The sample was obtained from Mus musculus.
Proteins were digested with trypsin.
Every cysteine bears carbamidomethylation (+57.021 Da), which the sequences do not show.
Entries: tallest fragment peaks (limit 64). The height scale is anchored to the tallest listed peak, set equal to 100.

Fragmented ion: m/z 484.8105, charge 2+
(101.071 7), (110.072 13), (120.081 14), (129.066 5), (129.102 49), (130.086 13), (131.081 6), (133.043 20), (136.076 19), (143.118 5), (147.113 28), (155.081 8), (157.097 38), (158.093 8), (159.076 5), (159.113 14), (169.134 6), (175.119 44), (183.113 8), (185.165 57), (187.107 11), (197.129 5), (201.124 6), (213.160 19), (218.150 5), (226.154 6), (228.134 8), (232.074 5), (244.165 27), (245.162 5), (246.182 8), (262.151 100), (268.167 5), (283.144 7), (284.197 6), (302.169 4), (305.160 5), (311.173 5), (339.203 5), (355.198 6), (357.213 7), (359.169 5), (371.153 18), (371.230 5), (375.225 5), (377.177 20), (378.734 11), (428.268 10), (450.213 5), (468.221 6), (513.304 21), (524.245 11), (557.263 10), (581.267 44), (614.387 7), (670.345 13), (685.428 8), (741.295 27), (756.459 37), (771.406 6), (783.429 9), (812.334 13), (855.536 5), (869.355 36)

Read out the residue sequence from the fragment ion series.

The neutral mass of the precursor (m/z 484.8105, 2+) is 967.606 Da.

y fragments, read from the C-terminus, starting with one water and one proton (19.018):
y1 147.113: +128.095 = K
y2 244.165: +97.052 = P
y(n) 614.387: +370.222 = a stretch of undetermined residues
y(n) 685.428: +71.041 = A
y(n) 756.459: +71.031 = A
y(n) 855.536: +99.077 = V
Remaining mass between the last y ion and MH+: 113.08 = L/I

b series from the N-terminal end, starting value H+ (1.007):
b2 213.160: +212.153 = maybe L/I + V; order not shown
b3 284.197: +71.037 = A

These steps get as far as LVAA[gap 370.222]PK, leaving the gaps open. Read L as L or I.

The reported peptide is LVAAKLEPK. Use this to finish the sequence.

KLE accounts for the 370.222 gap (calc. 370.222).
Peptide mass: 967.607 Da (calculated).

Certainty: 99%
Labelled peaks: 185.165 (a2), 129.102 (y1-18), 756.459 (y7), 147.113 (y1), 244.165 (y2), 213.160 (b2), 130.086 (y1-17), 378.734 (y7^2), 428.268 (y8^2), 685.428 (y6), 614.387 (y5), 226.154 (y2-18), 355.198 (y3-18), 284.197 (b3), 855.536 (y8), 371.230 (internal-KLE)